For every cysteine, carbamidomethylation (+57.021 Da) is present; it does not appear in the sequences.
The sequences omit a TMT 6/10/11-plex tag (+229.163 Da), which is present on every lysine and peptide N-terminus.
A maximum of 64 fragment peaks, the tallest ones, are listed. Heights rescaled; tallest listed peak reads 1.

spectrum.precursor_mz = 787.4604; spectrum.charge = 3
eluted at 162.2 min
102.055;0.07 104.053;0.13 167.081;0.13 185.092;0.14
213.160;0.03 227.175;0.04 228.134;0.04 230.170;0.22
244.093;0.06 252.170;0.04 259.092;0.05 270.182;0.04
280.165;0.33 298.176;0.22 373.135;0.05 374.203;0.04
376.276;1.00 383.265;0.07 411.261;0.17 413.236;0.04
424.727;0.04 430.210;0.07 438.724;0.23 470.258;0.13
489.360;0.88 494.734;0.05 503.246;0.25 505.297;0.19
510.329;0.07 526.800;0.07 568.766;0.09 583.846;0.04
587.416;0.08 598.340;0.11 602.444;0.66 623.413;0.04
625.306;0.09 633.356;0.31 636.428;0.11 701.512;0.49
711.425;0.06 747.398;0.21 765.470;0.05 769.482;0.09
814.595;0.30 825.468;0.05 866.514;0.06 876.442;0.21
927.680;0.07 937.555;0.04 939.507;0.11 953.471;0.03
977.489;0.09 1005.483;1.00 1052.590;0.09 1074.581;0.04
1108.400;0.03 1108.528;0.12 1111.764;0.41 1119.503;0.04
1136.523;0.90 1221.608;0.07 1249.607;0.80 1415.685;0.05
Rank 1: FGAQNEEMLPSILVLLK
Chance of being right: 0.99
Runners-up: n/a
Modifications: only the fixed ones
Precursor mass error: +0.1 ppm
Share of listed intensity explained: 81%
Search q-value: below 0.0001
Organism: Felis catus
Assigned peaks:
mz,ion
376.276,y1+
489.360,y2+
602.444,y3+
701.512,y4+
814.595,y5+
927.680,y6+
1111.764,y8+
505.297,b3+
633.356,b4+
747.398,b5+
876.442,b6+
1005.483,b7+
1136.523,b8+
1249.607,b9+
1119.503,b8-NH3+
1415.685,b11-H2O+
977.489,a7+
1108.528,a8+
1221.608,a9+
167.081,int PS-H2O
185.092,int PS
213.160,int LV
227.175,int IL
244.093,int NE
259.092,int EE
280.165,int LPS-H2O
298.176,int LPS
373.135,int NEE
411.261,int LPSI
510.329,int PSILV
623.413,int PSILVL
102.055,imm E
104.053,imm M
230.170,intact tag

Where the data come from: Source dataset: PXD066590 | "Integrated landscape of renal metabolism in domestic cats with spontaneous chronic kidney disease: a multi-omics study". Species sampled: Felis catus. Sample conditions: material: kidney medulla. Protease for the digest: trypsin. The data come from Orbitrap Fusion Lumos.